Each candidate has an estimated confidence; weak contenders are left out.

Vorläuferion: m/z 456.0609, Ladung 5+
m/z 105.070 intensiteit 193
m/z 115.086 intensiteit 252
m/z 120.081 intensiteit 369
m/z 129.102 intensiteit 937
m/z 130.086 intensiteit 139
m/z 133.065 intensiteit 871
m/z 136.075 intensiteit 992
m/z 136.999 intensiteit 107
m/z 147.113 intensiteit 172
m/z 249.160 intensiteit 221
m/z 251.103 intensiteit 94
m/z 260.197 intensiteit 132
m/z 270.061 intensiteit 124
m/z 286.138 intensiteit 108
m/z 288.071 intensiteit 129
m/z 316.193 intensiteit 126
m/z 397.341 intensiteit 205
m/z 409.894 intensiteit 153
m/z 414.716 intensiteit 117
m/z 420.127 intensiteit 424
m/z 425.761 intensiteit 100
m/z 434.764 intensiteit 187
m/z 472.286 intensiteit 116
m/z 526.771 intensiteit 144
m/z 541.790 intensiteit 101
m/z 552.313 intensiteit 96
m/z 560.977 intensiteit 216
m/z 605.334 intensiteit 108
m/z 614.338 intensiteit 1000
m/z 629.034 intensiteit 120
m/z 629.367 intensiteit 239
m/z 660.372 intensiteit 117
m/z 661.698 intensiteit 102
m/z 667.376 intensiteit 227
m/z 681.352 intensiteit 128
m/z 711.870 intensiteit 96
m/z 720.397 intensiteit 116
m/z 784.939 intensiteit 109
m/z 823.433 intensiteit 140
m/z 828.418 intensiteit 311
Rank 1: LYDGLFKVIPLDRDNKELK, probability 90%
Modified residues: none
Elemental formula: C105H170N26O30
Theoretical neutral mass: 2275.2576 Da
Explained intensity: 52%
Bonds covered: 6 of 18
From protein: DNA damage-binding protein 1 (DDB1, Q16531)
Protein's organism: Homo sapiens
Order not shown by the fragments: L1-Y2, G4-I9, P10-D14, N15-E17
Explained peaks: 614.338 -> y10++, 136.075 -> imm Y, 129.102 -> y1-H2O, 120.081 -> imm F, 629.367 -> y16+++ 13C, 667.376 -> y17+++, 249.160 -> a2, 147.113 -> y1, 409.894 -> y10+++, 130.086 -> y1-NH3, 260.197 -> y2, 316.193 -> y5++, 629.034 -> y16+++, 605.334 -> y10-H2O++, 286.138 -> DGL internal

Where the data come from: The biological source of the sample is Homo sapiens. Experimental condition: clinical group: acute myeloid leukemia; method: Q Exactive LC-MS/MS. Cleaved with trypsin. Fragmented by HCD.